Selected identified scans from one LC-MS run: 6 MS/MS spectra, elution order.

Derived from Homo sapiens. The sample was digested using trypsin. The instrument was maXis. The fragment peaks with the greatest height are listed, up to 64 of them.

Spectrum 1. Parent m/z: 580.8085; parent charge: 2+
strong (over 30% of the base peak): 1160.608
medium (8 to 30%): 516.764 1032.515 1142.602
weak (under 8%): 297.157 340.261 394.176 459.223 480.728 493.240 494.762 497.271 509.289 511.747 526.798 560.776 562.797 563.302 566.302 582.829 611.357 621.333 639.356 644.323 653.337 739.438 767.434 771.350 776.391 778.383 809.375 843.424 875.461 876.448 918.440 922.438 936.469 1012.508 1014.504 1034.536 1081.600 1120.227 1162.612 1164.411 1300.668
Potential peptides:
- QPGASVKVSC(cam)K, 0.90
Modifications: carbamidomethylation on C10
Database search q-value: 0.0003
Taxon: Homo sapiens
Peak annotations:
y3	394.176
y4	493.240
y5	621.333
b8	767.434
b10	1014.504
a8	739.438

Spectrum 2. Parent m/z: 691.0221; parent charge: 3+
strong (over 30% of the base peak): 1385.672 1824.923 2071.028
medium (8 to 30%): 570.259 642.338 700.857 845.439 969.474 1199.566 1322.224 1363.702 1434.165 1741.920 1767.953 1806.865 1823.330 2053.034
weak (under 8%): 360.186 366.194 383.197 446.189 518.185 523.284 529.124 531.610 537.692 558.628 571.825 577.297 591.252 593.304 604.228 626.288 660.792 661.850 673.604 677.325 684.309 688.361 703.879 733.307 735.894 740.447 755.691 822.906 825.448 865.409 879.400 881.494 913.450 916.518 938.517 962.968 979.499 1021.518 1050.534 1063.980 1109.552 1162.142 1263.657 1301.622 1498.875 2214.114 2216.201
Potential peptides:
- FVHTSVHGVGHSFVQSAFK, 0.90
Modifications: none
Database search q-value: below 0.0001
Taxon: Homo sapiens
Peak annotations:
y9	1050.534
y12	1263.657
y13 2+	700.857
y17	1824.923
b10	1021.518
b18 2+	962.968
b3-H2O	366.194

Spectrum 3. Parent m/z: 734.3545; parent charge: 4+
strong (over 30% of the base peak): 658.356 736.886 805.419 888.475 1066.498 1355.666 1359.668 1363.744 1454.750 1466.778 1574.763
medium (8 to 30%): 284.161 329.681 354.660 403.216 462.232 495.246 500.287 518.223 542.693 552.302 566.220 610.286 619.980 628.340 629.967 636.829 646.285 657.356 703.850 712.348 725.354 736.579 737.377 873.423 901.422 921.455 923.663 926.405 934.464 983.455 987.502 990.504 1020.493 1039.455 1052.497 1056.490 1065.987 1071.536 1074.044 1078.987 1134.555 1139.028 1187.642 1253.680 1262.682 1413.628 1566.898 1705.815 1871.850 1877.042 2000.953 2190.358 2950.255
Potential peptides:
- C(cam)DLKENLLKDNC(cam)APESIEFPVSEAR, 0.90
Modifications: carbamidomethylation on C1 and carbamidomethylation on C12
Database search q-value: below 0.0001
Taxon: Homo sapiens
Peak annotations:
y4	462.232
y6	658.356
y6 2+	329.681
y7	805.419
y7 2+	403.216
y8	934.464
y15	1705.815
b5	646.285
b7	873.423
b16 3+	629.967
b17	2000.953
b19 2+	1139.028
b18-H2O 2+	1056.490
internal PVS	284.161

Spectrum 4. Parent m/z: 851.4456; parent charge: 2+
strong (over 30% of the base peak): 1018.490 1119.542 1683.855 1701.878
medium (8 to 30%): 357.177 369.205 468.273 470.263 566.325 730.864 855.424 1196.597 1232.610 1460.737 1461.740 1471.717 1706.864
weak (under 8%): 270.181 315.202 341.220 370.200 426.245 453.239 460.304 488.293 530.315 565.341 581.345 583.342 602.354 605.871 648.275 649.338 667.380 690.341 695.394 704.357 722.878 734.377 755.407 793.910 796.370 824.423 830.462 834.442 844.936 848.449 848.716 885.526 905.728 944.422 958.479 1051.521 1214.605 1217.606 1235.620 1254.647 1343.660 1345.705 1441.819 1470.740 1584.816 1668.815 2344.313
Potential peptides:
- QIDLLTYC(cam)NLVHGR, 0.90
Modifications: carbamidomethylation on C8
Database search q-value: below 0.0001
Taxon: Homo sapiens
Peak annotations:
y3	369.205
y4	468.273
y5	581.345
y6	695.394
y7	855.424
y8	1018.490
y9	1119.542
y10	1232.610
y11	1345.705
y12	1460.737
y12 2+	730.864
b3	357.177
b4	470.263
b5	583.342
b12	1470.740
y10-H2O	1214.605
b4-NH3	453.239
b5-H2O	565.341
b5-NH3	566.325
b10-NH3	1217.606
precursor	1701.878
y12 iso1	1461.740

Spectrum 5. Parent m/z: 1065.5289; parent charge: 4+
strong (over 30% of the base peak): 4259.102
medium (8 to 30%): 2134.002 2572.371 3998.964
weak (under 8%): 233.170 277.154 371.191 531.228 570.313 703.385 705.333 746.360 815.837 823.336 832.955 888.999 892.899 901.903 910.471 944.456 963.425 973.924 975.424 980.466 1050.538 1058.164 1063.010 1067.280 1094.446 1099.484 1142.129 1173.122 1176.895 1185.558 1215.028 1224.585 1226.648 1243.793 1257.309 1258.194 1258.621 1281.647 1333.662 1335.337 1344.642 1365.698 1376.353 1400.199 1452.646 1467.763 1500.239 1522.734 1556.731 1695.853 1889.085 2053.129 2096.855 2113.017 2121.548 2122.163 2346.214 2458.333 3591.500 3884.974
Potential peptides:
- FINDYGTHYITSGSMGGIYEYILVIDKAKM(ox)ESLGITSR, 0.90
Modifications: oxidation on M30
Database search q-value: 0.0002
Taxon: Homo sapiens
Peak annotations:
y16 2+	888.999
y18	2053.129
y20 2+	1173.122
y21	2458.333
y22 2+	1258.194
y23	2572.371
y27 2+	1467.763
y34 3+	1257.309
y35	3884.974
y36	3998.964
y36 3+	1333.662
b10	1224.585
b14	1556.731
b9-NH3	1094.446
b13-NH3	1452.646
b17-NH3 2+	892.899
precursor	4259.102

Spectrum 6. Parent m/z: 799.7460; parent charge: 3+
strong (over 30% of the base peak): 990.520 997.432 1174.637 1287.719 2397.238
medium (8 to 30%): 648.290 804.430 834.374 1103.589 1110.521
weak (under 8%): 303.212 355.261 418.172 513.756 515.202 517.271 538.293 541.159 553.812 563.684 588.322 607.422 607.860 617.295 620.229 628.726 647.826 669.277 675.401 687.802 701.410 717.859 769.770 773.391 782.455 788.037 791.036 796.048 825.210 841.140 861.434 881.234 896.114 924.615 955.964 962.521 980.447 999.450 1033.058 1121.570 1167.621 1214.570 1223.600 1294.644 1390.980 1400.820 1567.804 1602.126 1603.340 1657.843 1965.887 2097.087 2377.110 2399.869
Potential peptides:
- (pyro)-QPPGKALEWLALIYWDDDKR, 0.90
Modifications: cyclisation to pyroglutamate on the N-terminus
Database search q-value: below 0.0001
Taxon: Homo sapiens
Peak annotations:
y2	303.212
y5	648.290
y6	834.374
y7	997.432
y8	1110.521
y9	1223.600
y10	1294.644
y10 2+	647.826
b8	804.430
b9	990.520
b10	1103.589
b11	1174.637
b12	1287.719
b13	1400.820
precursor	2397.238